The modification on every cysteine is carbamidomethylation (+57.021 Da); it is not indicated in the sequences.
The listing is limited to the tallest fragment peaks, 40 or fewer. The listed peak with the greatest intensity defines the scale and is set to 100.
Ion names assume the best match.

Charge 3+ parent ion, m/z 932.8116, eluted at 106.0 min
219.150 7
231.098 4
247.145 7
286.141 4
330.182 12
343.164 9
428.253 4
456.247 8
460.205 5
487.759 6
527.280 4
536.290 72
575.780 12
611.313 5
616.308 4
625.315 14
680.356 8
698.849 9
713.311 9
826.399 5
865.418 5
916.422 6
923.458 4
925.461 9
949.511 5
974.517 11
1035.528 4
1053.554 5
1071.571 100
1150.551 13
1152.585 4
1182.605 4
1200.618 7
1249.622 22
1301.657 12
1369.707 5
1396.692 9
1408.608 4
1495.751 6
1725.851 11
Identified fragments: 974.517 is y10+, 487.759 is y10++, 1071.571 is y11+ +P, 536.290 is y11++, 1200.618 is y12+ +E, 1301.657 is y13+ +T, 865.418 is b10+, 1035.528 is b12+ +GL, 1150.551 is b13+ +D, 575.780 is b13++, 1249.622 is b14+ +V, 625.315 is b14++, 1396.692 is b15+ +F, 698.849 is b15++, 1495.751 is b16+ +V, 1725.851 is b18+ +TE, 1053.554 is y11-H2O+, 527.280 is y11-H2O++, 1182.605 is y12-H2O+, 616.308 is b14-H2O++, 219.150 is int. VF-CO, 231.098 is int. TE, 247.145 is int. VF, 286.141 is int. GLD, 343.164 is int. PTGS
Rank 1: GLESGHVGGAGLDVFVTEPPTGSSADLVK [90%]
Mods: none
Calculated monoisotopic mass: 2795.3978 Da
Precursor error: +5.4 ppm
Bond coverage: 9 of 28
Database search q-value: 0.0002
Observed mass: 2795.413 Da
Order not fixed by the main ion series: G1-A10, G11-L12, P20-K29

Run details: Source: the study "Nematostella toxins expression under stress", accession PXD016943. Sample species: Nematostella vectensis. Recorded for this sample: material: whole polyps (3 females pooled); strain: North Carolina population; treatment: control (20 °C, normal conditions). Proteolysis was carried out with trypsin. Fragmentation by HCD; spectra measured on Q Exactive.